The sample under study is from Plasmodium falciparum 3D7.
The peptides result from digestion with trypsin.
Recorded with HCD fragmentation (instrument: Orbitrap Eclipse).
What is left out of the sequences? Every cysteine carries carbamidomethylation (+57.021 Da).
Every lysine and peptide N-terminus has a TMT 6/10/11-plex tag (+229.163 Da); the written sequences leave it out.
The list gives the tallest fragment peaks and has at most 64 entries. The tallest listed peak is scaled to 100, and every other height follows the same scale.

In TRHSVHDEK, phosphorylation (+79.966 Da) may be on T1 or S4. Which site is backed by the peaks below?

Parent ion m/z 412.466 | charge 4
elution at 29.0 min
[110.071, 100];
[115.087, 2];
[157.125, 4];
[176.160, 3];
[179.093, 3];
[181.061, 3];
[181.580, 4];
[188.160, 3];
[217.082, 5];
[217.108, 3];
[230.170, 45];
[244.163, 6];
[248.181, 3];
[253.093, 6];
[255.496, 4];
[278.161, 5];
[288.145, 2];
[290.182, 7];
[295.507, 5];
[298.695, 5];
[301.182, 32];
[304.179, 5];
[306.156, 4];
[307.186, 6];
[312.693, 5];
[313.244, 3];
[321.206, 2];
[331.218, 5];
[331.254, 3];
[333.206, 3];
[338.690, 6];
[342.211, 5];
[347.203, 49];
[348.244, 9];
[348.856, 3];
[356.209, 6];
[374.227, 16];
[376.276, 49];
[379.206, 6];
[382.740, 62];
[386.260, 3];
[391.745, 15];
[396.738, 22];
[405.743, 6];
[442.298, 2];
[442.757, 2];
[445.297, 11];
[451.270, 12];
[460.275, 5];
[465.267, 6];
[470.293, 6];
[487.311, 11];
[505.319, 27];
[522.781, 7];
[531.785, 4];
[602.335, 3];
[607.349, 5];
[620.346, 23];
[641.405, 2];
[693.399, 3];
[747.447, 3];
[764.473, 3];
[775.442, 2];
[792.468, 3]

When tested against b2(2+) at 244.163, b3(2+) at 312.693 and b1 at 331.218, the placement at S4 holds and the placement at T1 does not. The site of modification is S4; the peptide is TRHS[Phospho]VHDEK.

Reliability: 0.99
Ion assignments: y1 = 376.276; y2 = 505.319; y3 = 620.346; y4(2+) = 379.206; b1 = 331.218; b2(2+) = 244.163; b3(2+) = 312.693; y2-H2O = 487.311; y3-H2O = 602.335; y7-H3PO4(2+) = 531.785; b2-NH3 = 470.293; b3-NH3 = 607.349; b3-NH3(2+) = 304.179; b4-H3PO4 = 693.399; b4-H3PO4(2+) = 347.203; b5-H3PO4 = 792.468; b5-H3PO4(2+) = 396.738; b6-H3PO4(2+) = 465.267; b7-H3PO4(2+) = 522.781; internal HD = 253.093; immonium H = 110.071; whole tag = 230.170